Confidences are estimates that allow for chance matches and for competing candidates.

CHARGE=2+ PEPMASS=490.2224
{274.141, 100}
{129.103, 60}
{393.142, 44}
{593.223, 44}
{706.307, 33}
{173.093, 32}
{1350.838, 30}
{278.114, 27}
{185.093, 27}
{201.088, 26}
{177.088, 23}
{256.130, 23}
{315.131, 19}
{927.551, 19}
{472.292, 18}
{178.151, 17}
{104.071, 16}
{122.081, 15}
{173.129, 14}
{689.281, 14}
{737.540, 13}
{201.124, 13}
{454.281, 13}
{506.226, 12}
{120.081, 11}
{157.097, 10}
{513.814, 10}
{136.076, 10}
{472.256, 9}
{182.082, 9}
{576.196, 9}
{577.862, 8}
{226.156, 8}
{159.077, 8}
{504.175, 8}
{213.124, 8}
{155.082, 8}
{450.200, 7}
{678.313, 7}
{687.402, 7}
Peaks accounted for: [(177.088, "y2"), (274.141, "y3"), (201.088, "b2"), (315.131, "b3"), (593.223, "b5"), (706.307, "b6"), (159.077, "y2-H2O"), (256.130, "y3-H2O"), (576.196, "b5-NH3"), (689.281, "b6-NH3"), (173.093, "a2"), (678.313, "a6"), (157.097, "int. PS-CO"), (185.093, "int. PS"), (278.114, "int. NY"), (393.142, "int. NYD"), (506.226, "int. NYDI"), (136.076, "imm. Y")]
Peptide call: AENYDIPSA (prob. 0.99)
Molecular formula: C42H62N10O17
Calculated monoisotopic mass: 978.4294 Da
Cleavages seen: 5 of 8
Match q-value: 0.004
From protein: Ubiquitin-like modifier-activating enzyme 1 (UBA1, P22314)

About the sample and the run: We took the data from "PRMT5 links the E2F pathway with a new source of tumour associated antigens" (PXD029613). The material is from Homo sapiens. The sample: strain: HCT116; material: colon cancer cells. Protease: none. Instrument of acquisition: Orbitrap Fusion Lumos.